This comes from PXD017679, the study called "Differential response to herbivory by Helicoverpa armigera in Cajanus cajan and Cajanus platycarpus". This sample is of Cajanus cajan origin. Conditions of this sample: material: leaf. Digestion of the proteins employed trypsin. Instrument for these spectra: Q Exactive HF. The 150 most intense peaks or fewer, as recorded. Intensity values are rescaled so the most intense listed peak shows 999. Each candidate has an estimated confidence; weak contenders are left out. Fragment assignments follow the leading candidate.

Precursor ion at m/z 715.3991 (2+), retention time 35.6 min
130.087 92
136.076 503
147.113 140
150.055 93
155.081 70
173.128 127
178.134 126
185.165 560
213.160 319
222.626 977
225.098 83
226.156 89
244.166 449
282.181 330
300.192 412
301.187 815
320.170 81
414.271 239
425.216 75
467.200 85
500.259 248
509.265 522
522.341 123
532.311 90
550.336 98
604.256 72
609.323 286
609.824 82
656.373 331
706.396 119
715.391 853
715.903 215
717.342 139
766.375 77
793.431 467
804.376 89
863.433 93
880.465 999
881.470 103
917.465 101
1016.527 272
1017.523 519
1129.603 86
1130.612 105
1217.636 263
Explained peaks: 130.087 = y(1)-NH3 | 147.113 = y(1) | 155.081 = internal GP | 185.165 = a(2) | 213.160 = b(2) | 225.098 = internal HS | 226.156 = y(2)-H2O | 244.166 = y(2) | 282.181 = b(3)-H2O | 300.192 = b(3) | 301.187 = y(3) | 414.271 = y(4) | 425.216 = internal SLHS | 467.200 = internal SHNQ | 500.259 = b(9)-NH3++ | 509.265 = y(9)++ | 522.341 = a(5) | 550.336 = b(5) | 609.323 = y(11)++ | 609.824 = y(11)++ M+1 | 656.373 = y(6) | 706.396 = p-H2O++ | 793.431 = y(7) | 863.433 = y(8)-NH3 | 880.465 = y(8) | 881.470 = y(8) M+1 | 1016.527 = b(9) | 1017.523 = y(9) | 1129.603 = b(10) | 1130.612 = y(10) | 1217.636 = y(11)
Call: LVSLHSHNQIGPK
Estimated probability: 0.99
Other candidates: none close
Modified residues: none; Error: -0.1 ppm; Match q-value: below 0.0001; Species: Cajanus cajan; Neutral mass: 1428.784 Da; Order taken from the database: L1-V2, N8-Q9